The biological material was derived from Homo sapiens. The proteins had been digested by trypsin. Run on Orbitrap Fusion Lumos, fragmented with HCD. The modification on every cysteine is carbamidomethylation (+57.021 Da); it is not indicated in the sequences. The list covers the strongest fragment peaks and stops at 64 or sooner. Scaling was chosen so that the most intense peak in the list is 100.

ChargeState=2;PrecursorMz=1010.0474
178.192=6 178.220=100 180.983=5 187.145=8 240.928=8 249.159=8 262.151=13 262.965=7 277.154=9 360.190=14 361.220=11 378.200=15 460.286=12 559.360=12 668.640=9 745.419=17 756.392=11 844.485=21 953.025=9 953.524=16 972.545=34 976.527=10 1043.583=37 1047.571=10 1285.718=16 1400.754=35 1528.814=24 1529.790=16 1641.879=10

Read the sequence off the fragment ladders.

Precursor at m/z 1010.0474 and 2+, hence neutral mass 2018.080 Da.

The y series is read from the C-terminus and starts from water plus a proton (19.018):
y2 262.151: +243.133 = possibly D + K, or R + S (order not shown)
y3 361.220: +99.069 = V
y4 460.286: +99.066 = V
y5 559.360: +99.074 = V
y7 745.419: +186.059 = possibly A + D, or E + G (order not shown)
y8 844.485: +99.066 = V
y9 972.545: +128.060 = Q
y10 1043.583: +71.038 = A
y? 1285.718: +242.135 = possibly E + L/I, or K + N (order not shown)
y? 1400.754: +115.036 = D
y? 1528.814: +128.060 = Q
y? 1641.879: +113.065 = L/I
Going from the last y ion to the whole peptide (MH+): 377.21 = an open gap

b fragments, read from the N-terminus, starting with one proton (1.007):
b2 277.154: +276.147 = possibly L/I + Y (order not shown)
b3 378.200: +101.046 = T

Reading, N- to C-terminus: <gap 276.147>TLQD<gap 242.135>AQV<gap 186.059>VVV<gap 243.133> (unresolved stretches are given as masses). Any L could be I.

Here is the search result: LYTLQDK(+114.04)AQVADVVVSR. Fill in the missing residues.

276.147 Da is LY, whose residues add up to 276.147.
242.135 Da is K(+114.04), whose residues add up to 242.138.
186.059 Da is AD, whose residues add up to 186.064.
243.133 Da is SR, whose residues add up to 243.133.
The peptide's calculated mass is 2018.080 Da.

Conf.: near certain
Fragment matches: 249.159 (a2) | 262.151 (y2) | 277.154 (b2) | 360.190 (b3-H2O) | 361.220 (y3) | 378.200 (b3) | 460.286 (y4) | 559.360 (y5) | 745.419 (y7) | 756.392 (y13-NH3^2+) | 844.485 (y8) | 972.545 (y9) | 1043.583 (y10) | 1285.718 (y11) | 1400.754 (y12) | 1528.814 (y13) | 1641.879 (y14)